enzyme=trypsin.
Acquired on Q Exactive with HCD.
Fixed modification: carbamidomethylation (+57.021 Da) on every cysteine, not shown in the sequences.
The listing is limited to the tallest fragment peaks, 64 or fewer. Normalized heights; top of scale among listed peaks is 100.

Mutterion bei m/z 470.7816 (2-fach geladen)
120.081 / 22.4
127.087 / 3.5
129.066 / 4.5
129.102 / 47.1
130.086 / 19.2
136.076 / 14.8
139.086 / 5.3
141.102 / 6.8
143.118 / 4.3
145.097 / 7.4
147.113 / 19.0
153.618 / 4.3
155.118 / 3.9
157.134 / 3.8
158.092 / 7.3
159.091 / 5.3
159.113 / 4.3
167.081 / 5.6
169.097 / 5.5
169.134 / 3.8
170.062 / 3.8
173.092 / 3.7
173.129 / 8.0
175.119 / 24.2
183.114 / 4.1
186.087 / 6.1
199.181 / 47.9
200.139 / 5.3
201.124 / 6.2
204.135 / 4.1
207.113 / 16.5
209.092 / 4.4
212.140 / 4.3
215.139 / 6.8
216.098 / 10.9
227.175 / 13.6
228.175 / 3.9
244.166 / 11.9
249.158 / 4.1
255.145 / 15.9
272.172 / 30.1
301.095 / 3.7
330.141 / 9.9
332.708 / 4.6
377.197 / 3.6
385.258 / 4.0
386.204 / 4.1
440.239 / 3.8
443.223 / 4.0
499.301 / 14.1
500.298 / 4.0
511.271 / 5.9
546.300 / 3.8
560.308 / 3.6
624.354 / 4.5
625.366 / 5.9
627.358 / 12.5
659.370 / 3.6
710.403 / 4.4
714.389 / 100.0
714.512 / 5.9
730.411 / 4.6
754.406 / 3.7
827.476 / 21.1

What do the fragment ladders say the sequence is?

The precursor at m/z 470.7816 with charge 2+ has a neutral mass of 939.549 Da.

y-ion series, C-terminus onward, starting at 19.018 (water plus a proton):
y1 175.119: +156.101 = R
y2 272.172: +97.053 = P
y3 385.258: +113.086 = L/I
y4 499.301: +114.043 = N
y5 627.358: +128.057 = Q
y6 714.389: +87.031 = S
y7 827.476: +113.087 = L/I
Difference between MH+ and the last y ion: 113.08 = L/I

This spectrum was matched to IISQNIPR, which has a computed mass of 939.550 Da. The masses do not tell L from I, so that choice is not read from the ladders.

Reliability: secure
Labelled peaks:
- y6, 714.389
- a2, 199.181
- y2, 272.172
- y1, 175.119
- y7, 827.476
- y2-NH3, 255.145
- y4, 499.301
- b2, 227.175
- y5, 627.358
- SQ internal, 216.098
- SQN internal, 330.141
- IS-CO internal, 173.129
- y1-NH3, 158.092
- IS internal, 201.124
- IS-H2O internal, 183.114
- ISQN internal, 443.223
- y3, 385.258